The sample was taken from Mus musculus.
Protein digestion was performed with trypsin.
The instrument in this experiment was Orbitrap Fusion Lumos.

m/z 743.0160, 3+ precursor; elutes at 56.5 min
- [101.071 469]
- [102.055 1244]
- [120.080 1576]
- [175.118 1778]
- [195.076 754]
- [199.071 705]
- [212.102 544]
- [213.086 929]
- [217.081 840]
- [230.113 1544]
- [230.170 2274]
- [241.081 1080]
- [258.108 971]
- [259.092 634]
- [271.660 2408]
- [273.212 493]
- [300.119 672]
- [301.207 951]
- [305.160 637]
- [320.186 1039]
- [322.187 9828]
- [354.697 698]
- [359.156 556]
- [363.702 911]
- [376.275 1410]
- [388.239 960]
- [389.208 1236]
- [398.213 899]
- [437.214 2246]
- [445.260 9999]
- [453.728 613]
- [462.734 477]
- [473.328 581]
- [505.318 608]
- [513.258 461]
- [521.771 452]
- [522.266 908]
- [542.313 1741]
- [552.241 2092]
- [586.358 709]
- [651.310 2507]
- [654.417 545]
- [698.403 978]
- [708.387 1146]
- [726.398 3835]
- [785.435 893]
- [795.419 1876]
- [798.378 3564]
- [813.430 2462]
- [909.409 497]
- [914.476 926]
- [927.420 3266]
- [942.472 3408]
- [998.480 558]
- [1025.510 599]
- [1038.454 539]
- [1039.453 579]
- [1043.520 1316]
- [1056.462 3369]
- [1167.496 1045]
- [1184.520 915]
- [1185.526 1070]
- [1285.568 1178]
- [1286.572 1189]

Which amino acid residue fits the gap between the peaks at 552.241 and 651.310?
A difference of 99.069 is observed; it matches valine (V), residue mass 99.068.

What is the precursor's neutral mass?
M = (m/z − 1.00728) × 3 = 2226.026 Da.

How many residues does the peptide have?
18 amino acid residues.

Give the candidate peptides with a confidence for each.
(tmt)-ASGPPSSETQEEFVDDFR
Conf.: 99%

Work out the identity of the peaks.
101.071 immonium Q; 102.055 immonium E; 120.080 immonium F; 175.118 y1; 199.071 int. SE-H2O; 212.102 int. TQ-H2O; 217.081 int. SE; 230.113 int. TQ; 230.170 intact tag; 241.081 int. EE-H2O; 258.108 int. QE; 259.092 int. EE; 273.212 a1; 301.207 b1; 305.160 y2-NH3; 322.187 y2; 359.156 int. ETQ; 388.239 b2; 437.214 y3; 445.260 b3; 542.313 b4; 552.241 y4; 651.310 y5; 698.403 a6; 708.387 b6-H2O; 726.398 b6; 785.435 a7; 795.419 b7-H2O; 798.378 y6; 813.430 b7; 909.409 y7-H2O; 914.476 a8; 927.420 y7; 942.472 b8; 1025.510 b9-H2O; 1038.454 y8-H2O; 1039.453 y8-H2O isotope; 1043.520 b9; 1056.462 y8; 1167.496 y9-NH3; 1184.520 y9; 1185.526 y9 isotope; 1285.568 y10; 1286.572 y10 isotope

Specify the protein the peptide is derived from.
CAP-Gly domain-containing linker protein 1 (Clip1, Q922J3), residues 42 to 59.